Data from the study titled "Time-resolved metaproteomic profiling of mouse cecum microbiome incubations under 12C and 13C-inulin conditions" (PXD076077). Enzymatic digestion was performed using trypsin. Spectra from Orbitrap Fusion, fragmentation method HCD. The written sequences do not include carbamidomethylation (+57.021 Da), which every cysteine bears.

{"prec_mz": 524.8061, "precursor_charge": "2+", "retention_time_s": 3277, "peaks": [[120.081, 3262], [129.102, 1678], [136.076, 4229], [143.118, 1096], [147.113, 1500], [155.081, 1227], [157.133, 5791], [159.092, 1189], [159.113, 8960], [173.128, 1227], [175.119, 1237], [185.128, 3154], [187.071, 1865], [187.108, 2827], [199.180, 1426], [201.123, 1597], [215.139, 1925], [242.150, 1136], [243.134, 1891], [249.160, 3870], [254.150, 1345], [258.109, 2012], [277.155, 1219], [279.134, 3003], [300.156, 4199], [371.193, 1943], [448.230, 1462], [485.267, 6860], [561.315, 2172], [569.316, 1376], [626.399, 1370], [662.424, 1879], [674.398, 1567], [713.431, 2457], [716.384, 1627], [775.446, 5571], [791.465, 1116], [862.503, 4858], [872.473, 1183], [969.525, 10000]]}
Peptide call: SVAEAFAILK
Est. probability: 90%
Mods: none
Chemical formula: C49H81N11O14
Theoretical neutral mass: 1047.5964 Da
Precursor mass error: +1.1 ppm
Explained intensity: 30%
Order not fixed by the main ion series: S1-V2, A5-L9
Interpreted peaks: 147.113 (y1); 662.424 (y6); 791.465 (y7); 862.503 (y8); 187.108 (b2); 129.102 (y1-H2O); 159.113 (a2); 300.156 (internal VAE); 371.193 (internal VAEA); 120.081 (imm F)